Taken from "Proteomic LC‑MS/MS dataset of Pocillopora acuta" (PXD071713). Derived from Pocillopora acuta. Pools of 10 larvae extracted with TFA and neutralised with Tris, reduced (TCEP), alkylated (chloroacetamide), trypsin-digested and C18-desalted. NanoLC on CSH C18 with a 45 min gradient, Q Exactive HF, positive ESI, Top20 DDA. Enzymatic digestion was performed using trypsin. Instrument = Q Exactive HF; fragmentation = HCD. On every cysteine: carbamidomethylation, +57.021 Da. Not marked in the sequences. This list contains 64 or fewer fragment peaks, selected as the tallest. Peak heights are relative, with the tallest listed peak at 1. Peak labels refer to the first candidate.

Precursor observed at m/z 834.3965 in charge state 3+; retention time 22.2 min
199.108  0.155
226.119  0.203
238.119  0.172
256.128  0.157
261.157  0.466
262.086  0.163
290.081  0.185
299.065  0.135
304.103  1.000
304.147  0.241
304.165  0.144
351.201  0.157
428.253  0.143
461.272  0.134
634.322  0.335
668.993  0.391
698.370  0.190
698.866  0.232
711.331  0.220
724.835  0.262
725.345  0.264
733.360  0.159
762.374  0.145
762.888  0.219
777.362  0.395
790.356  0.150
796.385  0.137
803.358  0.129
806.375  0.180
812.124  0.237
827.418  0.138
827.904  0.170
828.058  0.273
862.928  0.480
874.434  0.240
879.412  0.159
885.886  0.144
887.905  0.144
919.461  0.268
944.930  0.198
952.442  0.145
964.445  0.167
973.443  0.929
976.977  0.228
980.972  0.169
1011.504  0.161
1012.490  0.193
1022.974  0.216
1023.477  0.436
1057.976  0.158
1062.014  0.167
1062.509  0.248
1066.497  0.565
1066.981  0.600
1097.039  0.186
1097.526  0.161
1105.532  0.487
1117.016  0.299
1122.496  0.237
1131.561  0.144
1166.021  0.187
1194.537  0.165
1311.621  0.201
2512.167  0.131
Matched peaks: 261.157 (y_2 +NK), 461.272 (y_4 +TV), 1011.504 (y_9), 1311.621 (y_12 +GQD), 724.835 (y_13²⁺ +H), 806.375 (y_14²⁺ +Y), 887.905 (y_15²⁺ +Y), 944.930 (y_16²⁺ +N), 973.443 (y_17²⁺ +G), 1022.974 (y_18²⁺ +V), 1066.497 (y_19²⁺ +S), 1117.016 (y_20²⁺ +T), 777.362 (y_21³⁺ +P), 879.412 (y_15-NH3²⁺), 964.445 (y_17-H2O²⁺), 1057.976 (y_19-NH3²⁺), 351.201 (b_4-H2O), 828.058 (precursor-H2O³⁺), 238.119 (int. GPT-H2O), 256.128 (int. GPT), 1023.477 (y_18²⁺ M+1)
Top hit: LGPTSVGNYYHGQDHEGQVTVNK at M+1
Assignment confidence: fair, 65%
Observed mass: 2500.168 Da (M+1 peak)